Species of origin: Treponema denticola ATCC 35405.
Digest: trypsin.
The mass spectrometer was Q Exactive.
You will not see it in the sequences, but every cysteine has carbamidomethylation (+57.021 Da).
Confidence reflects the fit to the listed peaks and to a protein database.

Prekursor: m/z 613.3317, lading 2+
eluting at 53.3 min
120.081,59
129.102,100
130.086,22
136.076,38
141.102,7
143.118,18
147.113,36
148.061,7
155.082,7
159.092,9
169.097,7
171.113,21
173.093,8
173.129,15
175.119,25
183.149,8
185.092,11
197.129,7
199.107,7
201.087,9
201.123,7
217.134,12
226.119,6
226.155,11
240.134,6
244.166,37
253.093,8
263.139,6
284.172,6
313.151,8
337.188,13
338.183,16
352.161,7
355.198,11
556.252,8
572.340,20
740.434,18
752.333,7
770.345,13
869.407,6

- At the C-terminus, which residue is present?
  K, lysine.

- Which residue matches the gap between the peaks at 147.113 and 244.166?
  With a residue mass of 97.053, proline (P) matches the gap of 97.053.

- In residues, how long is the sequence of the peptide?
  Length: 11 residues.

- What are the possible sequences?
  {"EAFAHVDVIPK": 0.99}

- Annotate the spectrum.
    147.113 y1
  244.166 y2
  201.087 b2
  556.252 b5
  770.345 b7
  129.102 y1-H2O
  130.086 y1-NH3
  226.155 y2-H2O
  752.333 b7-H2O
  173.093 a2
  352.161 int HVD
  120.081 Imm-F

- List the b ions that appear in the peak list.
  b2, b5 and b7.

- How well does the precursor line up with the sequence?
  By calculation the m/z is 613.3324, which means an error of -1.2 ppm.